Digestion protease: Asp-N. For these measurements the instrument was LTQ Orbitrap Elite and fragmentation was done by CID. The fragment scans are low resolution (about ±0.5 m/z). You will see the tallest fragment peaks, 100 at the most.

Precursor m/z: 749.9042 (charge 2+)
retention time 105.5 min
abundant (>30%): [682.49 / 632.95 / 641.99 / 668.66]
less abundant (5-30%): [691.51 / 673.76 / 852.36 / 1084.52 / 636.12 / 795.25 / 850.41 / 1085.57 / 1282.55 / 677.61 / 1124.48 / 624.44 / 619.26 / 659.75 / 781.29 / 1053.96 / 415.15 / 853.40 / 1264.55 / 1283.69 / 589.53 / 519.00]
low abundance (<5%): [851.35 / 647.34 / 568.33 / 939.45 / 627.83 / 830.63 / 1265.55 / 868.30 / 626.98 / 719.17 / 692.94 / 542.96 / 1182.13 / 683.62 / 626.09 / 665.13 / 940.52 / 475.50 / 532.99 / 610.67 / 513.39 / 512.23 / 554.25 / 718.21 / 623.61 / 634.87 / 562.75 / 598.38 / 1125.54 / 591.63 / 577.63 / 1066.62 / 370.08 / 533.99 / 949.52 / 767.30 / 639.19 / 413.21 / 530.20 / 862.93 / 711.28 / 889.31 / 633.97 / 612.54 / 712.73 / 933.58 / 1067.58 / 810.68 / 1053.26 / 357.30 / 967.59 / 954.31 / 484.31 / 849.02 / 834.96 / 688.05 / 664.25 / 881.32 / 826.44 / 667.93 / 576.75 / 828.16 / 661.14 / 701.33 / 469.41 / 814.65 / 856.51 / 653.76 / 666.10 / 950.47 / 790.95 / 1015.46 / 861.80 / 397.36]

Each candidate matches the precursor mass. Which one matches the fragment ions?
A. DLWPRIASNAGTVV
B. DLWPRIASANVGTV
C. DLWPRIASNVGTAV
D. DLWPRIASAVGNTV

Answer: A

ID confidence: 0.99
Peaks accounted for:
b3+	415.15
b4+	512.23
b12-H2O++	632.95
y12++	636.12
b12++	641.99
y7+	647.34
b13-H2O++	682.49
b13++	691.51
y8+	718.21
b6+	781.29
b7+	852.36
b7+ isotope	853.40
b8+	939.45
b8+ isotope	940.52
y11+	1084.52
y11+ isotope	1085.57
b10+	1124.48
b10+ isotope	1125.54
b12-H2O+	1264.55
b12+	1282.55
b12+ isotope	1283.69